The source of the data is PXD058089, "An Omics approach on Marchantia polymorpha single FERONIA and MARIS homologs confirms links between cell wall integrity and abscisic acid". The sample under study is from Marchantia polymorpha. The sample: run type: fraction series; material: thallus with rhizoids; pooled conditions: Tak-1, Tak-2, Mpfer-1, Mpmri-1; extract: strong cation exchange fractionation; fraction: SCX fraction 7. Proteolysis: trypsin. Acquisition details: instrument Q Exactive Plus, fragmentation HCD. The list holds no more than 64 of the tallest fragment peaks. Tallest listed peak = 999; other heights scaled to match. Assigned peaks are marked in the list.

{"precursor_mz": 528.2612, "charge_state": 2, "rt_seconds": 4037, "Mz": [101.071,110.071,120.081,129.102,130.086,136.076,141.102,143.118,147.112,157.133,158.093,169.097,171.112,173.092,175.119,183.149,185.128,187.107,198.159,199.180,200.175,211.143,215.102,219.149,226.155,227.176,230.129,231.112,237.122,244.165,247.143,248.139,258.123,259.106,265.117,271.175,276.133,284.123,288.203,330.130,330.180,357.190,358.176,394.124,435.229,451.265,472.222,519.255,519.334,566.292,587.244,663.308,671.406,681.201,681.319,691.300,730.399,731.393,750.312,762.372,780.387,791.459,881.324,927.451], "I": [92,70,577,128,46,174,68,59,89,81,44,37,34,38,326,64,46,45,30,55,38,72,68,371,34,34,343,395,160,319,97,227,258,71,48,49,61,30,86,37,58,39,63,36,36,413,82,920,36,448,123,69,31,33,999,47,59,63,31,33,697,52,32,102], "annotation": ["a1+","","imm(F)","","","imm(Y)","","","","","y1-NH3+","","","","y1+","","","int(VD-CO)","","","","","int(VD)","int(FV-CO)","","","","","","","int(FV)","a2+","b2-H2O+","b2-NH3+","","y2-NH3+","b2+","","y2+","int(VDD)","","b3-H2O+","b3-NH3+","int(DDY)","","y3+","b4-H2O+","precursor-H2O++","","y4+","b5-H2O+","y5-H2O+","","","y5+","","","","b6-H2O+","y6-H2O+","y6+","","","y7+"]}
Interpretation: QFVDDYLR (99%)
Mods: none
Formula: C48H70N12O15
Error: -0.5 ppm
Explained intensity: 71%
Bonds covered: 7 of 7
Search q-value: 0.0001
Protein match: ABC1 atypical kinase-like domain-containing protein (AXG93_500s1010, A0A176WT32)
Taxon: Marchantia polymorpha
Neutral mass: 1054.508 Da
Residues whose order the peaks leave open: none